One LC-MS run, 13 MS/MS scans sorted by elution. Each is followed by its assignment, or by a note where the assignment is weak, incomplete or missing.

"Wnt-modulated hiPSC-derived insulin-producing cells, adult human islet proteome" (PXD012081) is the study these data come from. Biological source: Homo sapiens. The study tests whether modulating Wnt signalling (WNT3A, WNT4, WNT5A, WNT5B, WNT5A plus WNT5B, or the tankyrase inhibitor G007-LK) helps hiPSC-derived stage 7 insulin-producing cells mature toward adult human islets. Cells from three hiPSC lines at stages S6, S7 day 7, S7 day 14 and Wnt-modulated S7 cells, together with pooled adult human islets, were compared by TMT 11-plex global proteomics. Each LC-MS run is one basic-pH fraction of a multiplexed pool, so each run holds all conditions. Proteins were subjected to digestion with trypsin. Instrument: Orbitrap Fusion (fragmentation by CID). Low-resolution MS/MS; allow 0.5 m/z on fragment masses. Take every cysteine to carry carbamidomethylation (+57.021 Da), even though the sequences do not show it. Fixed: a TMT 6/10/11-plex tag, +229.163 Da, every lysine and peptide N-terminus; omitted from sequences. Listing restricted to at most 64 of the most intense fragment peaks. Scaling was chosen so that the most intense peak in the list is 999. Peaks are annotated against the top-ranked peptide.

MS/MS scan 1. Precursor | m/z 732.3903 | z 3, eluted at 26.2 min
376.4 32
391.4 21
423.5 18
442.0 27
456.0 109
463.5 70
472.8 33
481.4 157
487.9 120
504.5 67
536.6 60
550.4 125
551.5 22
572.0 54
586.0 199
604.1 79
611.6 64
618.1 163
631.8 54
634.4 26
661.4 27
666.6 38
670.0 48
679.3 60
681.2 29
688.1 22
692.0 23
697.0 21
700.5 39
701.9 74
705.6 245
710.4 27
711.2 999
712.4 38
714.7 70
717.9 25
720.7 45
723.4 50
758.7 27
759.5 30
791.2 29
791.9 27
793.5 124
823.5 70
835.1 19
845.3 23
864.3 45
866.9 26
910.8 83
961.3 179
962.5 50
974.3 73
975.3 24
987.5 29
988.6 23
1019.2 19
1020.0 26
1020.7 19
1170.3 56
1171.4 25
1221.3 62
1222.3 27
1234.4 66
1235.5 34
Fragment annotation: y7++ at 481.4 | b6++ at 487.9 | y3 at 550.4 | y3 isotope at 551.5 | b8++ at 618.1 | y4 at 679.3 | b10++ at 701.9 | y5 at 793.5 | b5 at 845.3 | y6 at 864.3 | b13++ at 866.9 | b14++ at 910.8 | y7 at 961.3 | b6 at 974.3 | b6 isotope at 975.3 | b8 at 1234.4 | b8 isotope at 1235.5
Match: RM[Oxidation]QALEPYPANESSK, 99%
Chemical formula: C89[13C]8H157N23[15N]2O30S | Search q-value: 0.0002 | Observed mass: 2194.149 Da

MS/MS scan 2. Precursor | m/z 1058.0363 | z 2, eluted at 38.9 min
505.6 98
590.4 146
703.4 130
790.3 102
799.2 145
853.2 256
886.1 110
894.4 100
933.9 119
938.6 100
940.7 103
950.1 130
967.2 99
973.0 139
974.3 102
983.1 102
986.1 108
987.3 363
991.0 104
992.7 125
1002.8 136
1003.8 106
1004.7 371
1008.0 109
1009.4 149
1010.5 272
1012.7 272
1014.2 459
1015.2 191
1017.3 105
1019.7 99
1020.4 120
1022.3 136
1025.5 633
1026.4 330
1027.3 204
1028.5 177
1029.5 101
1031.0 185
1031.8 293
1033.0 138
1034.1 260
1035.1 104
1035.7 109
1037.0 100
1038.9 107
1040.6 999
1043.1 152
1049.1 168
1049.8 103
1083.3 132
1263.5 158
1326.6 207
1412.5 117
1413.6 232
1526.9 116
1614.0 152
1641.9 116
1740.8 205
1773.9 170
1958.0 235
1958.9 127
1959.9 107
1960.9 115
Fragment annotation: b3 at 590.4 | b4 at 703.4 | b5 at 790.3 | y6 at 853.2 | parent-H2O++ at 1049.1 | y11 at 1412.5
Match: LCSLSNQTESSSSEK, 90%
Chemical formula: C80[13C]8H149N21[15N]2O34S | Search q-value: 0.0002 | Observed mass: 2114.058 Da

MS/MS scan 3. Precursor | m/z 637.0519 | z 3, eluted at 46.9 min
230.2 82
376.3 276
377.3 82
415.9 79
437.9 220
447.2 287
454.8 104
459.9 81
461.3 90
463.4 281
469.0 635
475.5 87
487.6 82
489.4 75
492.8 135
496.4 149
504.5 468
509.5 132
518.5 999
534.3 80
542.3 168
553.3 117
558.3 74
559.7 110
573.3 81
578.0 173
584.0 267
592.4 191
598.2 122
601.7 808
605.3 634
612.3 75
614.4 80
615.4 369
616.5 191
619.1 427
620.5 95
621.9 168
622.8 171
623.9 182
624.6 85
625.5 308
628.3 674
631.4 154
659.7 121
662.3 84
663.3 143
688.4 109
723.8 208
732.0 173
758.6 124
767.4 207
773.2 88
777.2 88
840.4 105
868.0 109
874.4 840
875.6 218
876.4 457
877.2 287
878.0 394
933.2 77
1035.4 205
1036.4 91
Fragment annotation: y1 at 376.3 | y6++ at 437.9 | y2 at 463.4 | b4++ at 469.0 | y7++ at 487.6 | b5-H2O++ at 509.5 | b5++ at 518.5 | y3 at 592.4 | b7++ at 623.9 | parent-H2O+++ at 631.4 | b8++ at 659.7 | y4 at 663.3 | b10++ or y10++ at 767.4 | y6 at 874.4
Match: FKTTVPNAESK, 99%
Chemical formula: C78[13C]12H148N17[15N]3O24 | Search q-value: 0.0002 | Observed mass: 1908.134 Da

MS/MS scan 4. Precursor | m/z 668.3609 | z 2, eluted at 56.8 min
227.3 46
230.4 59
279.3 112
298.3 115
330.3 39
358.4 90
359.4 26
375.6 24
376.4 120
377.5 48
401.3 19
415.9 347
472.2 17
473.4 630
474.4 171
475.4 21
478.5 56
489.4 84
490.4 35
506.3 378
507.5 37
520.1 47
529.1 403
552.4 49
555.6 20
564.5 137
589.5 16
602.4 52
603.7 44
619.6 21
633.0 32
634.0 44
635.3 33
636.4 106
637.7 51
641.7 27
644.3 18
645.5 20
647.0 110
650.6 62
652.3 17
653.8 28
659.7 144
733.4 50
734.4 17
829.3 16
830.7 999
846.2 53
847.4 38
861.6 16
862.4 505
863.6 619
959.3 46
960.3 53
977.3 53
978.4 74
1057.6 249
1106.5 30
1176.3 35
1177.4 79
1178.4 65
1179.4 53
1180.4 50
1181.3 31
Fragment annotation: b2-H2O at 472.2 | y5 at 602.4 | parent-H2O++ at 659.7 | b5 at 862.4
Match: FLDEQAIDR, 50% / M[Oxidation]LQDLLSDR, 10% / none of these, 40%
The fragments do not clearly separate these candidates.
Observed mass: 1334.707 Da

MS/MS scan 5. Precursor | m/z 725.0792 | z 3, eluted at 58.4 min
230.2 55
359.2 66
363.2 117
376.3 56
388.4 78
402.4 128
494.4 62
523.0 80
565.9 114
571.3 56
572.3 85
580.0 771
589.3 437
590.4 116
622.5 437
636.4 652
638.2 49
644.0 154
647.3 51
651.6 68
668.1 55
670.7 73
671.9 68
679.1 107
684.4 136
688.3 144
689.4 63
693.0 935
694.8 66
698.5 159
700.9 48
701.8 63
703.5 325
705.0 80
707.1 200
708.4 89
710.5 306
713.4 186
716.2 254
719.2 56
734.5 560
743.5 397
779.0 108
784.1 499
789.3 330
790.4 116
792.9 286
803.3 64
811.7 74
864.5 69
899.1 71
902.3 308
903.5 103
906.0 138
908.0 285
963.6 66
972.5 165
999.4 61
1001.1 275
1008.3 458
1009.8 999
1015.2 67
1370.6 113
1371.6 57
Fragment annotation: b1 at 359.2 | y3 at 363.2 | b3++ at 402.4 | b5++ at 494.4 | b6++ at 523.0 | y5-NH3 at 572.3 | b7++ at 580.0 | y5 at 589.3 | y5 isotope at 590.4 | b8++ at 636.4 | y6 at 688.3 | y6 isotope at 689.4 | b9++ at 693.0 | parent-H2O+++ at 719.2 | b10-H2O++ at 734.5 | b10++ at 743.5 | b11-H2O++ at 784.1 | y7 at 789.3 | y7 isotope at 790.4 | b11++ at 792.9 | b3 at 803.3 | y14++ at 864.5 | y15-H2O++ at 899.1 | y8 at 902.3 | b13++ at 906.0 | y15++ at 908.0 | y13 at 1370.6 | y13 isotope at 1371.6
Match: ESKPSGNILTVPETSR, 99%
Chemical formula: C88[13C]8H163N23[15N]2O31 | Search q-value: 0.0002 | Observed mass: 2172.216 Da

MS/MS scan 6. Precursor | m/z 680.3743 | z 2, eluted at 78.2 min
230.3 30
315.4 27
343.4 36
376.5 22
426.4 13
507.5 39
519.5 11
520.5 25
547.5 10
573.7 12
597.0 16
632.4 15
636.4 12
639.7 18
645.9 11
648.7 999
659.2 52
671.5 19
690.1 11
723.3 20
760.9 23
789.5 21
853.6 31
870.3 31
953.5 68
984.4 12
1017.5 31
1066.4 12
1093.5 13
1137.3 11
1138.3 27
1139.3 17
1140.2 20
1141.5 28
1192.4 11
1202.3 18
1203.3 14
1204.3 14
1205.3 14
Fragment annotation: a1 at 315.4 | b1 at 343.4 | y1 at 376.5 | y2 at 507.5 | y6 at 1017.5
Match: IM[Oxidation]FSEMK, 90%
Chemical formula: C55[13C]8H104N10[15N]2O16S2 | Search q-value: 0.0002 | Observed mass: 1358.734 Da

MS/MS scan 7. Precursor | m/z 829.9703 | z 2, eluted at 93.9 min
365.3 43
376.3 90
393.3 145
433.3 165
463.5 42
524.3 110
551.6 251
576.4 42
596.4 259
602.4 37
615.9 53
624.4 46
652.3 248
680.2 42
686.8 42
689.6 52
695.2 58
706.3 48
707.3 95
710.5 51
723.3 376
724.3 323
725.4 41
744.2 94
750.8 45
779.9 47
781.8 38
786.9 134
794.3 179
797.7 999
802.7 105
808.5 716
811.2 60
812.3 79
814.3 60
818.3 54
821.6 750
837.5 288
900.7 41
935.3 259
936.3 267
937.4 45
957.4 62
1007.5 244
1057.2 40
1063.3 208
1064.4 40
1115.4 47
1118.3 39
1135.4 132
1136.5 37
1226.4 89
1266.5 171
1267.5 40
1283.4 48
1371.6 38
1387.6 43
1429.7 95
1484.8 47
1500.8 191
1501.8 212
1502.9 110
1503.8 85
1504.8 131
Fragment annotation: a1 at 365.3 | y1 at 376.3 | b1 at 393.3 | y2 at 433.3 | b2 at 524.3 | y3 at 596.4 | a3 at 624.4 | b3 at 652.3 | a4 at 695.2 | y4-NH3 at 707.3 | b4 at 723.3 | a5 at 794.3 | y5 at 837.5 | b6 at 935.3 | y6 at 936.3 | y6 isotope at 937.4 | y7 at 1007.5 | b7 at 1063.3 | b7 isotope at 1064.4 | y8 at 1135.4 | y8 isotope at 1136.5 | b8 at 1226.4 | y9 or b9-NH3 at 1266.5 | b9 at 1283.4
Match: YMQAVIQYGK, 99%
Chemical formula: C71[13C]8H125N15[15N]2O19S | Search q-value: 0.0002 | Observed mass: 1657.926 Da

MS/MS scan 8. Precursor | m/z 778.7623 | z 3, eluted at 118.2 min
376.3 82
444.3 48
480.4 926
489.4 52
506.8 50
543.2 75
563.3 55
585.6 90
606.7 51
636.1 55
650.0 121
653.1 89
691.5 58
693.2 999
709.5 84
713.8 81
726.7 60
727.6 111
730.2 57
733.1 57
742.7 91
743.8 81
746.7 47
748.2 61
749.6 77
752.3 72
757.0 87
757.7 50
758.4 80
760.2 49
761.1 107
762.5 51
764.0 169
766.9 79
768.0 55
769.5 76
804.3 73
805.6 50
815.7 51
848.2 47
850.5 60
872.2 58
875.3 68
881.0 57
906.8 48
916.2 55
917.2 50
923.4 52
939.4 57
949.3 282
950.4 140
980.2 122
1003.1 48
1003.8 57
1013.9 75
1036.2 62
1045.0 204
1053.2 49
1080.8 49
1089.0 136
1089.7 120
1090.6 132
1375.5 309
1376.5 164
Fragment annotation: b5++ at 480.4 | b7++ at 585.6 | b8++ at 650.0 | b9++ at 713.8 | y7 at 761.1 | y16++ at 1003.8 | b15++ at 1045.0 | b16++ at 1080.8 | y12 at 1375.5 | y12 isotope at 1376.5
Match: VTGKDPLEQFGISEEAR, 99%
Chemical formula: C97[13C]8H170N24[15N]2O33 | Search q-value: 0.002 | Observed mass: 2333.265 Da

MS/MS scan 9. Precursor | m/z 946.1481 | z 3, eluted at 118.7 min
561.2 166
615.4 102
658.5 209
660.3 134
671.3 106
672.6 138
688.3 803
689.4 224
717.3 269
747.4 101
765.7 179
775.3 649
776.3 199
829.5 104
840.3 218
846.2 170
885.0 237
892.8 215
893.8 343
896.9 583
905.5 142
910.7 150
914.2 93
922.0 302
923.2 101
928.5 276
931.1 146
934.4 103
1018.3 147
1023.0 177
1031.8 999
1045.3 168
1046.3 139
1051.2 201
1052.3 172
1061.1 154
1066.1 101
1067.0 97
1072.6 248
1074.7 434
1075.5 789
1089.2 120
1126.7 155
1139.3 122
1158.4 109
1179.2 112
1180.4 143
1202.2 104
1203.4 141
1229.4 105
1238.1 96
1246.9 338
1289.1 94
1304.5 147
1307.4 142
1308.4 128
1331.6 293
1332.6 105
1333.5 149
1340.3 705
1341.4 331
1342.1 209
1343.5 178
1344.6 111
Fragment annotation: b3 at 561.2 | y9++ at 615.4 | b4 at 660.3 | y6 at 688.3 | y6 isotope at 689.4 | b10++ at 747.4 | b5 at 775.3 | b5 isotope at 776.3 | y12++ at 829.5 | y13++ at 893.8 | b13++ at 896.9 | y15++ at 1031.8 | y7 at 1045.3 | y7 isotope at 1046.3 | b7 at 1051.2 | b14++ at 1075.5 | y16++ at 1089.2 | y8 at 1158.4 | b16++ at 1180.4 | y9 at 1229.4 | y19++ at 1246.9 | b9 at 1307.4 | b9 isotope at 1308.4 | b19++ at 1331.6 | y10 at 1343.5 | y10 isotope at 1344.6
Match: DSEVDFEQQWNALKPNTNSR, 99%
Chemical formula: C117[13C]8H192N32[15N]2O41 | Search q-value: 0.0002 | Observed mass: 2835.422 Da

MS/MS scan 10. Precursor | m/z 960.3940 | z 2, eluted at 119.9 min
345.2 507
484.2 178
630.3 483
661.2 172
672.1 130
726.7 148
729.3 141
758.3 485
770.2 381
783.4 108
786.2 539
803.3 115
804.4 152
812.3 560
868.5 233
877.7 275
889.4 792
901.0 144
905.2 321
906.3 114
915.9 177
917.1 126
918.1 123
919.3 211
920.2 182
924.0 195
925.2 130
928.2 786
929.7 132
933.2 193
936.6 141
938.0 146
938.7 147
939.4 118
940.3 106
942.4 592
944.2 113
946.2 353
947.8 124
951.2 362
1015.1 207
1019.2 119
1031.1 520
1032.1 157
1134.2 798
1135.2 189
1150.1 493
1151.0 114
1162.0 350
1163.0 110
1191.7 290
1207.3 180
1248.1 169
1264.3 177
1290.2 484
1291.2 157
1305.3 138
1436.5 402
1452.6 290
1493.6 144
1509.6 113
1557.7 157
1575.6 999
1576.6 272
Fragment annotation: b1 at 345.2 | b4 at 630.3 | y7 at 672.1 | y8 at 729.3 | b6 at 758.3 | y9 at 786.2 | b7 at 889.4 | b8-H2O at 928.2 | b8 at 946.2 | parent-H2O++ at 951.2 | y12 at 1031.1 | y12 isotope at 1032.1 | b10 at 1134.2 | b10 isotope at 1135.2 | y13 at 1162.0 | y13 isotope at 1163.0 | y15 at 1290.2 | y15 isotope at 1291.2 | b13 at 1305.3 | b14 at 1452.6 | b15 at 1509.6 | y18 at 1575.6 | y18 isotope at 1576.6
Match: DPGMGAMGGMGGGM[Oxidation]GGGMF, 55% / DPGMGAMGGMGGGMGGGM[Oxidation]F, 35% / DPGMGAMGGM[Oxidation]GGGMGGGMF, 5%
Localization is not certain.
Observed mass: 1918.773 Da

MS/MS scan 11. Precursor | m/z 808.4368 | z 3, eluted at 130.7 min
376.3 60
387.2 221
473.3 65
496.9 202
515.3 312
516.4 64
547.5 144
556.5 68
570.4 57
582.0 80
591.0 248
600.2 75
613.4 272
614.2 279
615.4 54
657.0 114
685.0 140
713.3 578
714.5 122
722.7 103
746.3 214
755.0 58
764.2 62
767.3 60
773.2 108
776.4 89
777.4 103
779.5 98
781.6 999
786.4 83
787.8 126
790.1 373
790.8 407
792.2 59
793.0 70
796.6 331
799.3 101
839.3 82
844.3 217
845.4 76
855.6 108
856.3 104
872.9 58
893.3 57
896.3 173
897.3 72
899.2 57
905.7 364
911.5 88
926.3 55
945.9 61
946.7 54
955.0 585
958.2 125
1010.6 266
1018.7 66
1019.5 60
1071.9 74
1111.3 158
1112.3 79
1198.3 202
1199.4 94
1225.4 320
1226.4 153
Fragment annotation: y3 at 387.2 | y4 at 515.3 | y4 isotope at 516.4 | b3 at 600.2 | y11++ at 613.4 | y5 at 614.2 | y5 isotope at 615.4 | y12++ at 657.0 | y6 or b4 at 713.3 | b13-H2O++ at 781.6 | b13++ at 790.8 | y7 at 844.3 | y7 isotope at 845.4 | y16++ or b14++ at 856.3 | b6-H2O at 893.3 | b15++ at 905.7 | b6 at 911.5 | b16-H2O++ at 945.9 | b16++ at 955.0 | b7 at 1010.6 | y11 at 1225.4 | y11 isotope at 1226.4
Match: QQNLPTVTSPGNLMVVQPDR, 99%
Chemical formula: C101[13C]4H176N29[15N]O33S | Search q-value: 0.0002 | Observed mass: 2422.289 Da

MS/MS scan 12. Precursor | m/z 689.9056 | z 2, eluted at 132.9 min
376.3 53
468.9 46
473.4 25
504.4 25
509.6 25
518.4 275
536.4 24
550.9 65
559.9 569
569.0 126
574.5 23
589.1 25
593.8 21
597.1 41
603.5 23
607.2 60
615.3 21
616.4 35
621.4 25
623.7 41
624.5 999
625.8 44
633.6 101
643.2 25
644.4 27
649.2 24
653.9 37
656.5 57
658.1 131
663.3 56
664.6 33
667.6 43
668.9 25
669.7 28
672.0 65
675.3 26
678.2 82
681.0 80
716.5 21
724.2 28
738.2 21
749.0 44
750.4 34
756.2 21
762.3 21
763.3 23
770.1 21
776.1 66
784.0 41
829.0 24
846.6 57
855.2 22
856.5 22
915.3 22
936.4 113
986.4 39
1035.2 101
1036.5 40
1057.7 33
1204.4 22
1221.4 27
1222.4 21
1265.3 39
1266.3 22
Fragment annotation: b4 at 663.3 | y6 at 716.5 | b6-NH3 at 856.5 | b8 at 1057.7
Match: YAAQLPALFR, 90%
Chemical formula: C63[13C]4H104N15[15N]O15 | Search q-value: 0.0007 | Observed mass: 1377.797 Da

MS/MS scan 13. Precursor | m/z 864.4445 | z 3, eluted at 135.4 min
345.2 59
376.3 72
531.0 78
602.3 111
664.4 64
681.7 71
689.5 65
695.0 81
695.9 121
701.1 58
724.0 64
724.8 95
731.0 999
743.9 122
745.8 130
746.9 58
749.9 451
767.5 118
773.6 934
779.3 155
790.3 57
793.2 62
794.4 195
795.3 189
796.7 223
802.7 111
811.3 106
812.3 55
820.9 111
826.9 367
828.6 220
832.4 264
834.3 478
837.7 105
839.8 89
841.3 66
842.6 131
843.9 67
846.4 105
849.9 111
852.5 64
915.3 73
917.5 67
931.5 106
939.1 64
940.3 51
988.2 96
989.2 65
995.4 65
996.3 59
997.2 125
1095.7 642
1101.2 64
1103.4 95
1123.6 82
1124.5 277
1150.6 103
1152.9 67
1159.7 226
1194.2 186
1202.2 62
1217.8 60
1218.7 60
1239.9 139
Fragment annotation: b1 at 345.2 | b7++ at 531.0 | y6 at 602.3 | b11++ at 745.8 | y20+++ at 749.9 | b12++ at 802.7 | b6 or b14++ at 931.5 | b18++ at 1103.4 | y20++ at 1124.5
Match: DFPRGEESLETLEEQSAGVIR, 90%
Chemical formula: C108[13C]4H180N29[15N]O40 | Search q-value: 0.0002 | Observed mass: 2590.312 Da